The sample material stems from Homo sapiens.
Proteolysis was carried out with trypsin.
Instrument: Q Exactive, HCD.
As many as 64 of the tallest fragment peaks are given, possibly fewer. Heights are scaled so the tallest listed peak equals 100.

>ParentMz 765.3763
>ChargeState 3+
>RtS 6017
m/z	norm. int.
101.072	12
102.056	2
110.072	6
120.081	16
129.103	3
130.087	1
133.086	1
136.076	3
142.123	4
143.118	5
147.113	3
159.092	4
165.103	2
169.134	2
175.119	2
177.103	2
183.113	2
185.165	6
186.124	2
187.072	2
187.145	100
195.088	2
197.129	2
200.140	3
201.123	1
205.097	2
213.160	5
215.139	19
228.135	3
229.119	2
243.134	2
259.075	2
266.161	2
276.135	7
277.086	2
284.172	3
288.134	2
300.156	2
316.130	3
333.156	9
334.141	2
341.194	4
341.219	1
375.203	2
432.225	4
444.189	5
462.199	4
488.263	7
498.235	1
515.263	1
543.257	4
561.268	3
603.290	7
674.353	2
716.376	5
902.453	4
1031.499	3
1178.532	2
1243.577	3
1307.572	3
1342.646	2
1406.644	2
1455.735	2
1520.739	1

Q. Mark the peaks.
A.
101.072: Imm-Q
102.056: Imm-E
110.072: Imm-H
120.081: Imm-F
129.103: y1-H2O+
130.087: y1-NH3+
147.113: y1+
159.092: Imm-W
177.103: internal-GF-CO
185.165: internal-VL-CO
187.072: internal-EG
187.145: a2+
195.088: internal-GH
197.129: b2-H2O+
200.140: internal-QV-CO
201.123: internal-VE-CO
205.097: internal-GF
213.160: internal-VL
215.139: b2+
228.135: internal-QV
229.119: internal-VE
243.134: internal-IE
259.075: internal-EM[+15.9949]-H2O
266.161: y2-H2O+
276.135: internal-FQ
277.086: internal-EM[+15.9949]
284.172: y2+
288.134: internal-EW-CO
300.156: internal-IEG
316.130: internal-EW
333.156: internal-GFQ
334.141: internal-EGF
341.194: y3+
341.219: internal-QVL
375.203: internal-FQV
432.225: internal-GFQV
462.199: internal-EGFQ
488.263: y4+
603.290: y5+
716.376: y6+
902.453: y7+
1031.499: y8+
1178.532: y9+
1243.577: y10-CH4SO+
1307.572: y10+
1342.646: y11-CH4SO+
1406.644: y11+
1455.735: y12-CH4SO+

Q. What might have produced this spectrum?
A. TIEGFQVLVEM[+15.9949]EWLDFGHK [secure, 99%]

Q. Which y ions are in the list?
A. y1, y2, y3, y4, y5, y6, y7, y8, y9, y10 and y11.

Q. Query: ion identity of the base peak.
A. m/z 187.145 is a2+: the first 2 residues (TI), charge 1+, minus CO.

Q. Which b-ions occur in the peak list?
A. b2.

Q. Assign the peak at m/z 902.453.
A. mz=902.453; ion=y7+; description=the last 7 residues (WLDFGHK), charge 1+